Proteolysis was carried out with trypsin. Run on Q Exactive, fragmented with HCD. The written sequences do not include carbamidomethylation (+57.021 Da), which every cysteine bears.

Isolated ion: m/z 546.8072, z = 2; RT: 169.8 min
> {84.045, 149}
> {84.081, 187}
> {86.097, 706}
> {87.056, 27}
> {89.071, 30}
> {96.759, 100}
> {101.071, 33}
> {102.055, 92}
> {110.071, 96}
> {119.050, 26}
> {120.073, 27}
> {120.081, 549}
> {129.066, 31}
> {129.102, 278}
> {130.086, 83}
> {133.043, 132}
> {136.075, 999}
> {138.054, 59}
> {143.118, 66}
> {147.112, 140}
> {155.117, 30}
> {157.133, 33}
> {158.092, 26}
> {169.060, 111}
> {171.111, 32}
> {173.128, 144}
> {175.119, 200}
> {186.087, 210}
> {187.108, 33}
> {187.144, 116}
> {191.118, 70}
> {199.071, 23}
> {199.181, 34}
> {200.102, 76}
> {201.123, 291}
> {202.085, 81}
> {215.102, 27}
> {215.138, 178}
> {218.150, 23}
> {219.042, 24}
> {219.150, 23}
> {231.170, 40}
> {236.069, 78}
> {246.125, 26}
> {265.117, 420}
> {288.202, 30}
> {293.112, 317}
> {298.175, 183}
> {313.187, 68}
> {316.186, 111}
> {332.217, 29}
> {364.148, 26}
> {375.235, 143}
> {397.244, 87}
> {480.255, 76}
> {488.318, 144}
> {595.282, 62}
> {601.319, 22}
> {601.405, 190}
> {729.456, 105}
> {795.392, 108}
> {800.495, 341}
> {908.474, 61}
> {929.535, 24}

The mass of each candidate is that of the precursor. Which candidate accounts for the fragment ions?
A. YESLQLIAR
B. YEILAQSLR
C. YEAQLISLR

C, YEAQLISLR. Totals of matched b and y ions: 4 for A, 6 for B and 10 for C.

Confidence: firm
Matched peaks: 84.045 -> Imm-E-H2O; 86.097 -> Imm-L/I; 101.071 -> Imm-Q; 102.055 -> Imm-E; 136.075 -> Imm-Y; 158.092 -> y1-NH3; 173.128 -> internal IS-CO; 175.119 -> y1; 200.102 -> internal AQ; 201.123 -> internal IS; 265.117 -> a2; 288.202 -> y2; 293.112 -> b2; 313.187 -> internal AQL; 364.148 -> b3; 375.235 -> y3; 488.318 -> y4; 601.405 -> y5; 729.456 -> y6; 800.495 -> y7; 929.535 -> y8